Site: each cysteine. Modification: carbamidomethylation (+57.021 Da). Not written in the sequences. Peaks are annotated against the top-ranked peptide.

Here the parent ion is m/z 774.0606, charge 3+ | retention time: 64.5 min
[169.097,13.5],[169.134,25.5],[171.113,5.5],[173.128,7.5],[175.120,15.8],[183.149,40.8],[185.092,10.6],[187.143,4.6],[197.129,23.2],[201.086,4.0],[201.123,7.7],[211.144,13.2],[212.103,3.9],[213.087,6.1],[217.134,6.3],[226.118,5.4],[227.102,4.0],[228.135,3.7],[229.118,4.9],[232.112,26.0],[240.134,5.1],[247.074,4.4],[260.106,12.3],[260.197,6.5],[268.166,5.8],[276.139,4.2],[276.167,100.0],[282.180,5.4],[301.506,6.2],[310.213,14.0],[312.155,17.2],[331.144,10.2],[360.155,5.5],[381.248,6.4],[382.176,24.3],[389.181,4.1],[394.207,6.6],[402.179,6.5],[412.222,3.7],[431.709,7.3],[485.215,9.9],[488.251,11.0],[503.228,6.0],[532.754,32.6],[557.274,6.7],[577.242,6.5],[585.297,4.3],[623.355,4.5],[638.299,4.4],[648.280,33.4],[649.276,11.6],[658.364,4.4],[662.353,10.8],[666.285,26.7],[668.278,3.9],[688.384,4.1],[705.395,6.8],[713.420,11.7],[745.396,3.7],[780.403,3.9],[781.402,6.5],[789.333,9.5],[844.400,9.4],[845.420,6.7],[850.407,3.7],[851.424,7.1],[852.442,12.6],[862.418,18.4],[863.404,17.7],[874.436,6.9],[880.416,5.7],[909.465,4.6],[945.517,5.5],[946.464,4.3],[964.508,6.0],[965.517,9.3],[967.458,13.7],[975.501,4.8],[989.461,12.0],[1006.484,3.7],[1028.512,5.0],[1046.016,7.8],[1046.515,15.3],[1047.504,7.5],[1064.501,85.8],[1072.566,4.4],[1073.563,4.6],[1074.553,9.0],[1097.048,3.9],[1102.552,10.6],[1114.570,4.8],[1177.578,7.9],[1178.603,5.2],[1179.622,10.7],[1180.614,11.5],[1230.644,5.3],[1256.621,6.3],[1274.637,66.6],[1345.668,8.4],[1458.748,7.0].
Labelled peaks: y1 +R (175.120), y2 +T (276.167), y6 (662.353), y7 +W[+31.9898] (880.416), y8 +S (967.458), y9 +P (1064.501), y9++ (532.754), y10 +L (1177.578), y11 +P (1274.637), y12 +A (1345.668), y13 +L (1458.748), y16++ +YPV (909.465), b2 +CV (260.106), b3 +A (331.144), b4 +A (402.179), b5 +T (503.228), b6 +Y (666.285), b8 +PV (862.418), b9 +L (975.501), b10 +A (1046.515), y7-NH3 (863.404), y7-H2O++ (431.709), y11-H2O (1256.621), b5-H2O (485.215), b6-H2O (648.280), b8-H2O (844.400), b10-H2O (1028.512), a2 (232.112), a6 (638.299), AP internal (169.097), PV-CO internal (169.134), VA internal (171.113), PL-CO internal (183.149), PS internal (185.092), PV internal (197.129), PL internal (211.144), LAP internal (282.180), PVL internal (310.213), PVLA internal (381.248), W[+31.9898]GL internal (389.181)
Possible sequences:
- CVAATYPVLAPLPSW[+31.9898]GLTDTR (confidence 0.90)
Monoisotopic mass: 2319.1569 Da
Explained intensity: 64%
Measured neutral mass: 2319.160 Da
Residues whose order the peaks leave open: C1-V2, P7-V8, G16-D19

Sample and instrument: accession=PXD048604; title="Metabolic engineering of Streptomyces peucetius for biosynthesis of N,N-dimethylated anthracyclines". The sample was obtained from Streptomyces peucetius subsp. caesius. The digestion used trypsin. Data were collected with HCD fragmentation on Q Exactive HF.